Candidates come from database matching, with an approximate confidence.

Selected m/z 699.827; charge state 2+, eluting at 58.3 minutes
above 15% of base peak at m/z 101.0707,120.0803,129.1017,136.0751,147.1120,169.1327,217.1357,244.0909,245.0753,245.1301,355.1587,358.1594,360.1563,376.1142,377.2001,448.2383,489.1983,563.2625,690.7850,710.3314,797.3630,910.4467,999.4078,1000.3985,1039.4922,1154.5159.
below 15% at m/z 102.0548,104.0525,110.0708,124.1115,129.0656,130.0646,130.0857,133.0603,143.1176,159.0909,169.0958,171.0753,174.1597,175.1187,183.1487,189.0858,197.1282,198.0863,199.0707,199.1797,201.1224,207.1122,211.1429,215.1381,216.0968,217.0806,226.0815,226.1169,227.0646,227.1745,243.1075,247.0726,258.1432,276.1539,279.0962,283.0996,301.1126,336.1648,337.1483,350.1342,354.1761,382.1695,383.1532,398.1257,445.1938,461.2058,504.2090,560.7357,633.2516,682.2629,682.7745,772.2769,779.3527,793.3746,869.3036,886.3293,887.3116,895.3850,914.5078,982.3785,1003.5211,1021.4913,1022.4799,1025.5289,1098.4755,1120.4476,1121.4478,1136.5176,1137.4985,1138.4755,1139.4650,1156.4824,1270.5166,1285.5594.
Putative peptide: LMDEISFDATEK
Match confidence: firm
Modifications: none; Chemical formula: C60H95N13O23S; Monoisotopic mass: 1397.6384 Da; Explained intensity: 54%; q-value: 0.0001; Protein match: ATP-dependent protease ATPase subunit HslU (hslU, Q9KNQ7); Protein positions: 402-413; Precursor neutral mass: 1397.639 Da
Matched peaks:
immonium E 102.0548
immonium M 104.0525
immonium F 120.0803
y1-H2O 129.1017
y1-NH3 130.0857
y1 147.1120
IS internal 201.1224
DE-CO internal 217.0806
a2 217.1357
DE-H2O internal 227.0646
DE internal 245.0753
b2 245.1301
MD internal 247.0726
y2-H2O 258.1432
y2 276.1539
SFD internal 350.1342
DEI internal 358.1594
b3 360.1563
MDE internal 376.1142
y3 377.2001
DEIS internal 445.1938
y4 448.2383
a4 461.2058
b4 489.1983
y5 563.2625
y6 710.3314
y7-H2O 779.3527
y7 797.3630
y8 910.4467
y9 1039.4922
y10-NH3 1137.4985
y10 1154.5159
y11 1285.5594

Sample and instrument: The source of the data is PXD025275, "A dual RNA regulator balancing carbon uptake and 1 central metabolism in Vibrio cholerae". Biological source: Vibrio cholerae O1 biovar El Tor str. N16961. Sample conditions: material: cell lysate immunoprecipitate; genotype: wild type with SPA-tagged vcdP over-expression plasmid; treatment: anti-FLAG pull-down; medium: LB; time: mid-log phase. Digestion of the proteins employed trypsin. The fragmentation method was HCD, and the measurements were made on Q Exactive Plus.